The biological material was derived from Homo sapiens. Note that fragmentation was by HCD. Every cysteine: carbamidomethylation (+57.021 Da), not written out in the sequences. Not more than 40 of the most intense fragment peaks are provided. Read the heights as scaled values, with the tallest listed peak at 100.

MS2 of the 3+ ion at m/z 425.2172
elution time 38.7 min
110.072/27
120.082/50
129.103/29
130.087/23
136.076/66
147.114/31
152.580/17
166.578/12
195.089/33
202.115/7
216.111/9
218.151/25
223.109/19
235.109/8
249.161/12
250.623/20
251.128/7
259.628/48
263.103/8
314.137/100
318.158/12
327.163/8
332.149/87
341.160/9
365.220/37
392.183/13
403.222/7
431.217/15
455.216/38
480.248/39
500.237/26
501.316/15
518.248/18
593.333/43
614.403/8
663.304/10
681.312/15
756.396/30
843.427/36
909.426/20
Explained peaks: 110.072 imm(H); 120.082 imm(F); 129.103 y(1)-H2O; 130.087 y(1)-NH3; 136.076 imm(Y); 147.114 y(1); 166.578 b(3)++; 195.089 b(2); 216.111 b(4)++; 218.151 y(2); 235.109 internal DF-CO; 250.623 b(5)-H2O++; 259.628 b(5)++; 263.103 internal DF; 314.137 b(3)-H2O; 332.149 b(3); 341.160 b(6)++; 365.220 y(3); 392.183 internal YLD; 403.222 a(4); 431.217 b(4); 455.216 b(8)++; 480.248 y(4); 500.237 b(5)-H2O; 518.248 b(5); 593.333 y(5); 663.304 b(6)-H2O; 681.312 b(6); 756.396 y(6); 843.427 y(7); 909.426 b(8)
Peptide candidates: {"HGHVSYLDFAK": "99%"}
Modified residues: none; Precursor mass error: +3.6 ppm; Share of listed intensity explained: 90%; Cleavages seen: 9 of 10; From protein: Heparan sulfate 2-O-sulfotransferase 1 (HS2ST1, Q7LGA3); Organism: Homo sapiens; Precursor neutral mass: 1272.630 Da; Order taken from the database: H1-G2